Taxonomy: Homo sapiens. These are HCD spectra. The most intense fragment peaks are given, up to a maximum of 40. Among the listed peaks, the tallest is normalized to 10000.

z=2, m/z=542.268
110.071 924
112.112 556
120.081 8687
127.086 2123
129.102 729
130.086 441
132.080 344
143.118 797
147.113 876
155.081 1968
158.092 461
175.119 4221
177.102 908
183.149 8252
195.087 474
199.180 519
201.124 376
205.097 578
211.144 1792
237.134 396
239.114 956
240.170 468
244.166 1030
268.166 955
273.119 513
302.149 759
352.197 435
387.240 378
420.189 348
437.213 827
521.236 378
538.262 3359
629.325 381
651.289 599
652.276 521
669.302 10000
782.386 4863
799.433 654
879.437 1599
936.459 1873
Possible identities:
  FGPIMTFDR (0.99)
Mods: none
Molecular formula: C50H74N12O13S
Calculated mass: 1082.5219 Da
Share of listed intensity explained: 84%
Cleavages seen: 7 of 8
Protein match: Protein-cysteine N-palmitoyltransferase HHAT-like protein (HHATL, Q9HCP6)
Protein positions: 219-227
Protein's organism: Homo sapiens
Observed mass: 1082.521 Da
What each peak is: imm. F at 120.081, GP-CO internal at 127.086, GP internal at 155.081, y1-NH3 at 158.092, y1 at 175.119, a2 at 177.102, PI-CO internal at 183.149, b2 at 205.097, PI internal at 211.144, GPI internal at 268.166, y2-NH3 at 273.119, b3 at 302.149, y3-NH3 at 420.189, y3 at 437.213, y4-NH3 at 521.236, y4 at 538.262, y5-H2O at 651.289, y5-NH3 at 652.276, y5 at 669.302, y6 at 782.386, y7 at 879.437, y8 at 936.459